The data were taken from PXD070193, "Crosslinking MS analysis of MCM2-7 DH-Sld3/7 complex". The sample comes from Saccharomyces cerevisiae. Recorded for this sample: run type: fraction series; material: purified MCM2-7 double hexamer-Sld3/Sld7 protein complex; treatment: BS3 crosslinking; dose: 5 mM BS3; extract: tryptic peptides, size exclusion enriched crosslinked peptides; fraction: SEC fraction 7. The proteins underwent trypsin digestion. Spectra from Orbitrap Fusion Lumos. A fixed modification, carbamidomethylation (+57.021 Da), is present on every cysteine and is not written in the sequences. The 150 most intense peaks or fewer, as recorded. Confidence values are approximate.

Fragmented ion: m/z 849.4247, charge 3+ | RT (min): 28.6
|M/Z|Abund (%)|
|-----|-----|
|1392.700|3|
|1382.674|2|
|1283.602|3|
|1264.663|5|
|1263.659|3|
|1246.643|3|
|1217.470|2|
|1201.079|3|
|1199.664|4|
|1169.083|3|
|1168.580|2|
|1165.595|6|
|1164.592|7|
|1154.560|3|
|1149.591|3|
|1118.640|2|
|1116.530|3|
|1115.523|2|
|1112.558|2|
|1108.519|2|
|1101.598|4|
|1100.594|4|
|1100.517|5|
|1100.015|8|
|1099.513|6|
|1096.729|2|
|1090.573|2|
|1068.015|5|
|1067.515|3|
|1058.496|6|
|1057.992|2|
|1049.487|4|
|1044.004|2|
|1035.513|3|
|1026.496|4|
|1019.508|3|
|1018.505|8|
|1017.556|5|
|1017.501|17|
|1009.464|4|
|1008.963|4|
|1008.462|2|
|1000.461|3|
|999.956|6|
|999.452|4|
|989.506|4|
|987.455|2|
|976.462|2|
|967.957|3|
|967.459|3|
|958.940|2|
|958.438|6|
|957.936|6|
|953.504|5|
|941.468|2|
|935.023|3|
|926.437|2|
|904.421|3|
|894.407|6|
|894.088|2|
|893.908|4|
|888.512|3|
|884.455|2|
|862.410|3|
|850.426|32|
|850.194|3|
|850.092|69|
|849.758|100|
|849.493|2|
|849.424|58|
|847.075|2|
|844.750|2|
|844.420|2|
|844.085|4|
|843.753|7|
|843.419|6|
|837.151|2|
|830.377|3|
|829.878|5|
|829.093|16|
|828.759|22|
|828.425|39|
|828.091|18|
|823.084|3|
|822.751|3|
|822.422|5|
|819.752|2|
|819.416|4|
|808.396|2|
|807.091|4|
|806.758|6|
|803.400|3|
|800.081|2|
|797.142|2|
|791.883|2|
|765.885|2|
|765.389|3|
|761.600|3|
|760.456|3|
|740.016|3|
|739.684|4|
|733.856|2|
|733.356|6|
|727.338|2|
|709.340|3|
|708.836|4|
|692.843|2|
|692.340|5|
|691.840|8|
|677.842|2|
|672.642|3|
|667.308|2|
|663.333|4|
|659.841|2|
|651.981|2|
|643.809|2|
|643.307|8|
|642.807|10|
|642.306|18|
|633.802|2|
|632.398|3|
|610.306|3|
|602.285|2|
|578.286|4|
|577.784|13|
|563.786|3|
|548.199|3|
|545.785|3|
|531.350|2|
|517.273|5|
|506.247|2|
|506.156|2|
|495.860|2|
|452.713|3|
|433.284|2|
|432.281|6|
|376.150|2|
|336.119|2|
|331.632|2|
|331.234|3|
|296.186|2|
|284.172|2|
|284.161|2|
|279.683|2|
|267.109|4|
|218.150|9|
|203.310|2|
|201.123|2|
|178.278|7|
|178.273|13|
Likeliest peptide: M(ox)TDVDRVAIHEVM(ox)EQQTVTIAK
Assignment confidence: 99%
Modified residues: oxidation on M1 and oxidation on M13; Calculated monoisotopic mass: 2545.2516 Da; Precursor error: +0.3 ppm; Share of listed intensity explained: 76%; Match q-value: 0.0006; From protein: DNA replication licensing factor MCM3 (MCM3, P24279); Residues: 478-499; Species: Saccharomyces cerevisiae; Order taken from the database: M1-T2, D3-A8, A21-K22
Interpreted peaks: 218.150 is y2 +AK; 331.234 is y3 +I; 432.281 is y4 +T; 531.350 is y5 +V; 632.398 is y6 +T; 760.456 is y7 +Q; 888.512 is y8 +Q; 1017.556 is y9 +E; 1164.592 is y10 +M(ox); 1263.659 is y11 +V; 1392.700 is y12 +E; 765.389 is y13²⁺ +H; 1149.591 is y20²⁺; 904.421 is b8; 452.713 is b8²⁺; 1017.501 is b9 +I; 1154.560 is b10 +H; 577.784 is b10²⁺; 1283.602 is b11 +E; 642.306 is b11²⁺; 1382.674 is b12 +V; 691.840 is b12²⁺; 829.878 is b14²⁺ +M(ox)E; 893.908 is b15²⁺ +Q; 957.936 is b16²⁺ +Q; 1008.462 is b17²⁺ +T; 1057.992 is b18²⁺ +V; 1108.519 is b19²⁺ +T; 201.123 is y2-NH3; 1100.594 is y10-CH4SO; 1199.664 is y11-CH4SO; 1246.643 is y11-NH3; 953.504 is b9-CH4SO; 999.452 is b17-H2O²⁺; 999.956 is b17-NH3²⁺; 1049.487 is b18-NH3²⁺; 1099.513 is b19-H2O²⁺; 336.119 is a3; 989.506 is a9; 828.091 is precursor-CH4SO³⁺; 843.419 is precursor-H2O³⁺; 849.424 is precursor³⁺; 267.109 is internal HE; 376.150 is internal EVM(ox); 433.284 is y4 isotope; 578.286 is b10²⁺ isotope; 642.807 is b11²⁺ isotope; 643.307 is b11²⁺ 2nd isotope; 643.809 is b11²⁺ 3rd isotope; 692.340 is b12²⁺ isotope; 692.843 is b12²⁺ 2nd isotope; 765.885 is y13²⁺ isotope; 828.425 is precursor-CH4SO³⁺ isotope; 828.759 is precursor-CH4SO³⁺ 2nd isotope; 829.093 is precursor-CH4SO³⁺ 3rd isotope; 830.377 is b14²⁺ isotope; 843.753 is precursor-H2O³⁺ isotope; 844.085 is precursor-H2O³⁺ 2nd isotope; 844.420 is precursor-H2O³⁺ 3rd isotope; 849.758 is precursor³⁺ isotope; 850.092 is precursor³⁺ 2nd isotope; 850.426 is precursor³⁺ 3rd isotope; 894.407 is b15²⁺ isotope; 958.438 is b16²⁺ isotope; 958.940 is b16²⁺ 2nd isotope; 1000.461 is b17-NH3²⁺ isotope; 1008.963 is b17²⁺ isotope; 1009.464 is b17²⁺ 2nd isotope; 1018.505 is b9 isotope; 1019.508 is b9 2nd isotope; 1058.496 is b18²⁺ isotope; 1100.015 is b19-H2O²⁺ isotope; 1100.517 is b19-H2O²⁺ 2nd isotope; 1101.598 is y10-CH4SO isotope; 1165.595 is y10 isotope; 1264.663 is y11 isotope